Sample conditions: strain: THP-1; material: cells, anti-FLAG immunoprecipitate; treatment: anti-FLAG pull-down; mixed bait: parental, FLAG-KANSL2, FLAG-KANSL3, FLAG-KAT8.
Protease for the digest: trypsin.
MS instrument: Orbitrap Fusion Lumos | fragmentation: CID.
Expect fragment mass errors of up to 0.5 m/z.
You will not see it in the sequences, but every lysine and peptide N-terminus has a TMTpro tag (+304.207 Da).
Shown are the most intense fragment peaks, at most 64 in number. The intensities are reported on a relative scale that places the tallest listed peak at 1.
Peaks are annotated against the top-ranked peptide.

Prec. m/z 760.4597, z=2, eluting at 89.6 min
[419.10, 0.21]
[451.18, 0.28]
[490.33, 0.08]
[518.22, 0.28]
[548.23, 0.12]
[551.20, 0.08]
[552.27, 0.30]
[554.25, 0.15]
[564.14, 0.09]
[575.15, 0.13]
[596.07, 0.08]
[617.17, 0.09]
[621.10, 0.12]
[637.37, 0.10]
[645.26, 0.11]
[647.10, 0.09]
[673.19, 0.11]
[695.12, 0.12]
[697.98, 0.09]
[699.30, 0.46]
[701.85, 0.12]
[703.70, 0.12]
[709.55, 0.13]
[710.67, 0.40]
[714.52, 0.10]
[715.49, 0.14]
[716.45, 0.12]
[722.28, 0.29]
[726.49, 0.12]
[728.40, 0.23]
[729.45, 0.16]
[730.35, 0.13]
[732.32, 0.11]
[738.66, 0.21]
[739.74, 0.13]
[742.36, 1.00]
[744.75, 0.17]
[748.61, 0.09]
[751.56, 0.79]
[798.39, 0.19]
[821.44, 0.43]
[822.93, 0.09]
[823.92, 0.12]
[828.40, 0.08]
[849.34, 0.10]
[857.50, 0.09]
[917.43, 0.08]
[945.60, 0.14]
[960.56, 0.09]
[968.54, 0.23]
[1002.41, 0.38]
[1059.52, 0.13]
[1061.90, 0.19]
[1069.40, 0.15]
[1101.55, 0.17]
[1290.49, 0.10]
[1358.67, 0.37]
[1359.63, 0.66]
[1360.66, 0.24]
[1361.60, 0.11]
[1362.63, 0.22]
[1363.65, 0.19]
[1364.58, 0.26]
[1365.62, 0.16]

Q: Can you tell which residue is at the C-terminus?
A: Lysine (K).

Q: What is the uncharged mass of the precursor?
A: M = (m/z − 1.00728) × 2 = 1518.905 Da.

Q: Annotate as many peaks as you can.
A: 419.10 b1, 451.18 y1, 490.33 a2, 518.22 b2, 551.20 y7^2+, 552.27 y2, 575.15 b3, 699.30 y3, 722.28 b4, 751.56 precursor-18^2+, 798.39 y4, 821.44 b5, 945.60 y5, 968.54 b6, 1002.41 y6, 1069.40 b7, 1101.55 y7

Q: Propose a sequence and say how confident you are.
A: NVGFVFTK
Confidence: 99%

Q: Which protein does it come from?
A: Putative ribosomal protein uL10-like (RPLP0P6, Q8NHW5), residues 85 to 92; it is shared, with other genes numbering 1.

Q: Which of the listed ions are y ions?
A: y1, y2, y3, y4, y5, y6 and y7.